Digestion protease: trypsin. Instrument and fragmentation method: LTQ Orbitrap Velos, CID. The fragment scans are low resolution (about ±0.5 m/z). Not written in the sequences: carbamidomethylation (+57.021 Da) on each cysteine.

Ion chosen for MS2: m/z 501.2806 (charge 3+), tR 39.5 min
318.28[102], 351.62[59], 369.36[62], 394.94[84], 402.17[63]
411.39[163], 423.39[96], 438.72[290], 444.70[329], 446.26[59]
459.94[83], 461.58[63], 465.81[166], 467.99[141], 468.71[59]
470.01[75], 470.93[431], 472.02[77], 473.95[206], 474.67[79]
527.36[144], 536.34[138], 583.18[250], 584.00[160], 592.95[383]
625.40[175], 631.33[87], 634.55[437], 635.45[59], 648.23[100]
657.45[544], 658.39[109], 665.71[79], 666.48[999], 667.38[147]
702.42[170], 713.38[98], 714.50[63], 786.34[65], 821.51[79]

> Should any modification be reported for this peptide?
Yes. Mods: oxidation on M3 and a heavy SILAC label on R13.

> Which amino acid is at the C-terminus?
R, arginine.

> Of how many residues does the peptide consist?
13 residues long.

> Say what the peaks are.
369.36 y3; 583.18 y5; 821.51 y7; 411.39 y7^2+; 536.34 y9^2+; 592.95 y10^2+; 666.48 y11^2+; 444.70 y11^3+; 318.28 b3; 470.93 y8-H2O^2+

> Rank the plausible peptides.
- AVM(+15.99)LLHTHTITSR(+6.02) (firm, 99%)

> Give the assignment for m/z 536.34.
The annotation at m/z 536.34 is y9^2+, which stands for the last 9 residues (LHTHTITSR), charge 2+.